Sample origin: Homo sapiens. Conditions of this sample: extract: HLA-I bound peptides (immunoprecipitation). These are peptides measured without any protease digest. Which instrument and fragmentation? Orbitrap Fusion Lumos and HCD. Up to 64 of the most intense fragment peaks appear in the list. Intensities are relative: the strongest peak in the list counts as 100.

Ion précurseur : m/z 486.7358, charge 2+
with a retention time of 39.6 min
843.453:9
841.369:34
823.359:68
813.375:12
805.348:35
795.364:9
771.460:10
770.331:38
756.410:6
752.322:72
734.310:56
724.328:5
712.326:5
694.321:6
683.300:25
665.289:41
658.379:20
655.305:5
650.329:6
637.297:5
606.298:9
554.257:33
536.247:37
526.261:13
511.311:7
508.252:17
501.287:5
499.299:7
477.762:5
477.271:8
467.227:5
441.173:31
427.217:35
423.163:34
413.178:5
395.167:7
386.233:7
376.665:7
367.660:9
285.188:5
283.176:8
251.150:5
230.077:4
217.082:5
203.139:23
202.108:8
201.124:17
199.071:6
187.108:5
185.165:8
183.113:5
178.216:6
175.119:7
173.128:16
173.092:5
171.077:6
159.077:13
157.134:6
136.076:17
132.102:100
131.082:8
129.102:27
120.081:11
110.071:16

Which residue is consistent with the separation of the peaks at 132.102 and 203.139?
The step is 71.037; alanine (A) has residue mass 71.037 and matches it.

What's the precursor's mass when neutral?
The calculation (m/z − 1.00728) × 2 returns 971.457 Da.

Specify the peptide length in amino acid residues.
9 residues.

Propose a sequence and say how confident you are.
ESSHIESAI [0.99]

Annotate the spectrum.
110.071 → H immonium
131.082 → internal SA-CO
132.102 → y1
159.077 → internal SA
199.071 → b2-H2O
203.139 → y2
217.082 → b2
251.150 → internal HI
376.665 → b7-H2O^2
413.178 → a4
423.163 → b4-H2O
441.173 → b4
467.227 → internal SHIE
526.261 → a5
536.247 → b5-H2O
554.257 → b5
655.305 → a6
665.289 → b6-H2O
683.300 → b6
752.322 → b7-H2O
770.331 → b7
813.375 → a8
823.359 → b8-H2O
841.369 → b8

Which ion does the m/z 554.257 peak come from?
Peak at m/z 554.257, assigned b5: the first 5 residues (ESSHI), charge 1+.

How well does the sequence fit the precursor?
With a calculated m/z of 486.7353, the error comes to +1.1 ppm.